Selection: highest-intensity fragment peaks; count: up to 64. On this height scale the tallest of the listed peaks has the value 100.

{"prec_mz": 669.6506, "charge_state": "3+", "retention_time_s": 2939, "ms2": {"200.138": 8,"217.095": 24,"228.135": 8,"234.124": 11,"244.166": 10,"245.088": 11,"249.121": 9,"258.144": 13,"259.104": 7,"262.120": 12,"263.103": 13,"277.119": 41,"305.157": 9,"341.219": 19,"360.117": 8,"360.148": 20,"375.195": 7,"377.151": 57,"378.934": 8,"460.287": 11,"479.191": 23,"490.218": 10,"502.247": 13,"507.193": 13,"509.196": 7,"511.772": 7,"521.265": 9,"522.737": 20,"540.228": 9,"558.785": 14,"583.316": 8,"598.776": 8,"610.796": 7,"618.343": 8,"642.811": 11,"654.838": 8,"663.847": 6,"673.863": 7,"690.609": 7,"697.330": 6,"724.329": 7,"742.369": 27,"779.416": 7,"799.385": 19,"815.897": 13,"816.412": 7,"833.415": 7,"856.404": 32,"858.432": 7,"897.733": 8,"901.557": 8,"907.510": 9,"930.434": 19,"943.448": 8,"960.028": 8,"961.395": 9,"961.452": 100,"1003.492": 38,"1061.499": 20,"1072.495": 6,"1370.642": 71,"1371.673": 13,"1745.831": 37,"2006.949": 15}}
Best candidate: FNDFLSSSSDKQNNLYK, probability 0.99
Modified residues: none
Formula: C88H131N23O31
Monoisotopic mass: 2005.9381 Da
Explained intensity: 32%
Backbone bonds with an ion: 9 of 16
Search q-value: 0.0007
Source protein: Hydroxymethylglutaryl-CoA synthase, mitochondrial (Hmgcs2, P22791)
Location: 317-333
Taxon: Rattus norvegicus
Observed mass: 2005.930 Da
Labelled peaks:
234.12,a2
245.09,b2-NH3
262.12,b2
360.12,b3-NH3
377.15,b3
507.19,b4-NH3
511.77,y8++
724.33,b6
742.37,y13++
779.42,y6
815.90,y14++
907.51,y7
930.43,y16++
1370.64,y12
1745.83,y15
2006.95,precursor

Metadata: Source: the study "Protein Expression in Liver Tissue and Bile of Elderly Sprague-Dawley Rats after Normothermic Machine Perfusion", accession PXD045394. The sample analysed here came from Rattus norvegicus. Digestion: trypsin. Acquired on impact II.